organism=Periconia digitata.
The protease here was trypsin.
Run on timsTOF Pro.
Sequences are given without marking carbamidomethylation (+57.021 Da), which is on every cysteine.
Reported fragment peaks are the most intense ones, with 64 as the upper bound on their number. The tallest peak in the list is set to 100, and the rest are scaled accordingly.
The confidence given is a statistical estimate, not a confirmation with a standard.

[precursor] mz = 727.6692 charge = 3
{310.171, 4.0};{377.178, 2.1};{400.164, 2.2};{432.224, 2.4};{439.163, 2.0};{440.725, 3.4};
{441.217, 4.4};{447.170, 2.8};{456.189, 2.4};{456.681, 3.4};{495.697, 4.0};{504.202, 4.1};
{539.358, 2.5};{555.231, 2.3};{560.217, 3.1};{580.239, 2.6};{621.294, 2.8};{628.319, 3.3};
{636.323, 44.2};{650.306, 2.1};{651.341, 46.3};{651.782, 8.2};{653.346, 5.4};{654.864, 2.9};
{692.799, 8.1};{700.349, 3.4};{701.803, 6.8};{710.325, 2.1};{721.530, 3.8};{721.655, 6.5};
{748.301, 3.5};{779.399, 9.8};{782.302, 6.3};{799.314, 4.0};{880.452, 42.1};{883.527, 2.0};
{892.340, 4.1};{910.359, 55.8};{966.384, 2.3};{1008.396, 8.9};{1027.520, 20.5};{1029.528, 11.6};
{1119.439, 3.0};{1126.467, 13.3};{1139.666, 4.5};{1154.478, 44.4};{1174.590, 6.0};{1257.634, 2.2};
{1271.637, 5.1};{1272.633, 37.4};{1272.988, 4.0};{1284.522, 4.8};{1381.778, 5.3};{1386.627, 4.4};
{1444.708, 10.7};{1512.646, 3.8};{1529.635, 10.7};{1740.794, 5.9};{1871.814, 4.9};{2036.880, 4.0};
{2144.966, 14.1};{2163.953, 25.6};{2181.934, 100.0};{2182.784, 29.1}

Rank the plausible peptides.
QGHNETDQPFFTQPLMYK
Confidence in the match: firm, 99%

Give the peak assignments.
| m/z | ion |
|---|---|
| 310.171 | y2 |
| 377.178 | internal-FTQ |
| 432.224 | y7-NH3²⁺ |
| 440.725 | y7²⁺ |
| 441.217 | y3 |
| 447.170 | b8-NH3²⁺ |
| 495.697 | b9-NH3²⁺ |
| 504.202 | b9²⁺ |
| 621.294 | internal-PFFTQ |
| 636.323 | y10²⁺ |
| 651.341 | y5 |
| 692.799 | b12-H2O²⁺ |
| 700.349 | y11²⁺ |
| 701.803 | b12²⁺ |
| 721.655 | prec-H2O³⁺ |
| 779.399 | y6 |
| 782.302 | b7 |
| 880.452 | y7 |
| 892.340 | b8-H2O |
| 910.359 | b8 |
| 1027.520 | y8 |
| 1154.478 | b10 |
| 1174.590 | y9 |
| 1271.637 | y10 |
| 1284.522 | b11-NH3 |
| 1512.646 | b13-H2O |
| 1740.794 | b15 |
| 1871.814 | b16 |

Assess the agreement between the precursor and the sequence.
Computed m/z 727.6738, giving -6.4 ppm error.

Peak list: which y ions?
y2, y3, y5, y6, y7, y8, y9, y10 and y11.